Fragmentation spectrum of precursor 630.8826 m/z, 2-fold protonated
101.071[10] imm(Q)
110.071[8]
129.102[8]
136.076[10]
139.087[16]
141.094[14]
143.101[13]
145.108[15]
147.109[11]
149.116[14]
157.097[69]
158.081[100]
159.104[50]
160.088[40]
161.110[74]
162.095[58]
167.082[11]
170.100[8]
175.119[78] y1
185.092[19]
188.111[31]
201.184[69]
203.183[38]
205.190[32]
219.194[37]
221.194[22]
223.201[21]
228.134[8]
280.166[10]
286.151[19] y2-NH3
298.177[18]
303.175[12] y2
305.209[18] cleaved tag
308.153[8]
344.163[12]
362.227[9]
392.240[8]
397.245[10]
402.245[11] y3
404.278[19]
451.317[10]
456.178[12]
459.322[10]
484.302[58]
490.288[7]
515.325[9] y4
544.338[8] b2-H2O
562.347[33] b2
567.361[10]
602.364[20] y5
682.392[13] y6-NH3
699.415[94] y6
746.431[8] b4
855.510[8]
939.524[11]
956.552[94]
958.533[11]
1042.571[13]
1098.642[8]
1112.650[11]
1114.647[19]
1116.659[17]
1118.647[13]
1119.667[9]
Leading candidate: (+42.01)-SK(+304.21)PSIVQR
Confidence in the match: firm
Mods: acetylation on the N-terminus and an iTRAQ 8-plex tag on K2 | Formula: C48[13C]7H97N16[15N]O16 | Calculated monoisotopic mass: 1259.7504 Da | Precursor mass error: +0.2 ppm | Intensity explained: 22% | Protein match: Gamma carbonic anhydrase (PTTT1_LOCUS6837, A0A8J9X3G9) | Protein's organism: Phaeodactylum tricornutum

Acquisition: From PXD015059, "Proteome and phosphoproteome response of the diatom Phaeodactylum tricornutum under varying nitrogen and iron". The biological source of the sample is Phaeodactylum tricornutum. Experimental condition: material: cells. enzyme=trypsin. Instrument = LTQ Orbitrap Velos.